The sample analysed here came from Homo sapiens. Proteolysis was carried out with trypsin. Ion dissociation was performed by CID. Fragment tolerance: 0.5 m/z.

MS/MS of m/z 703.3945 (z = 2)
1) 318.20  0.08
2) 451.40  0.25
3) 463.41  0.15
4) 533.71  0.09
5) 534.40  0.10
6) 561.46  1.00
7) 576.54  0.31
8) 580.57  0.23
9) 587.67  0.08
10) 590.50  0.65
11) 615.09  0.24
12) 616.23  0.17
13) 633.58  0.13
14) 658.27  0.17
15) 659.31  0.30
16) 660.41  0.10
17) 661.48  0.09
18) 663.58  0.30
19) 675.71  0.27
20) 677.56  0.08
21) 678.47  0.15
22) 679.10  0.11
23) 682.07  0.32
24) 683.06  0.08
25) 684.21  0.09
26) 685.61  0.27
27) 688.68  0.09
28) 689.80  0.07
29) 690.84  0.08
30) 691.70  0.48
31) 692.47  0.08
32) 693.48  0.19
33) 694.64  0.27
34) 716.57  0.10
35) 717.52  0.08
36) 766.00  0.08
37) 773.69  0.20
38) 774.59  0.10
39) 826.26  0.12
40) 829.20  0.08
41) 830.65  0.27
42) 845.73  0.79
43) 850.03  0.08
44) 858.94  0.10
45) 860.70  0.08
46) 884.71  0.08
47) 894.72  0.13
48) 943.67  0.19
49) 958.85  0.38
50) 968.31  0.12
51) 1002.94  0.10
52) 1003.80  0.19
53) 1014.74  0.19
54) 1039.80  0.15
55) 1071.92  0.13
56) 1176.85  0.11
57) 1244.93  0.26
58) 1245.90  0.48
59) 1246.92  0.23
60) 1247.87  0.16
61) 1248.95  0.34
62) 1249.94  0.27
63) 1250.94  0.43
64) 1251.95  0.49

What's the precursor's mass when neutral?
M = (m/z − 1.00728) × 2 = 1404.774 Da.

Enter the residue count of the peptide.
10 amino acid residues.

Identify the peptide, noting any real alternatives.
[+304.2071]-SALGPDIIC[+57.0215]R
Confidence in the match: 99%

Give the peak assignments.
* 463.41 = b2
* 561.46 = y4
* 576.54 = b3
* 633.58 = b4
* 694.64 = prec-H2O^2
* 773.69 = y6
* 774.59 = y6 iso1
* 830.65 = y7
* 845.73 = b6
* 943.67 = y8
* 958.85 = b7
* 1014.74 = y9
* 1071.92 = b8

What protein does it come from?
Sterol regulatory element-binding protein 2 (SREBF2, Q12772), residues 866 to 875.

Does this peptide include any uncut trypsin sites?
There are none.

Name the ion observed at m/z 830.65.
m/z 830.65 is identified as y7, representing the last 7 residues (GPDIICR), charge 1+.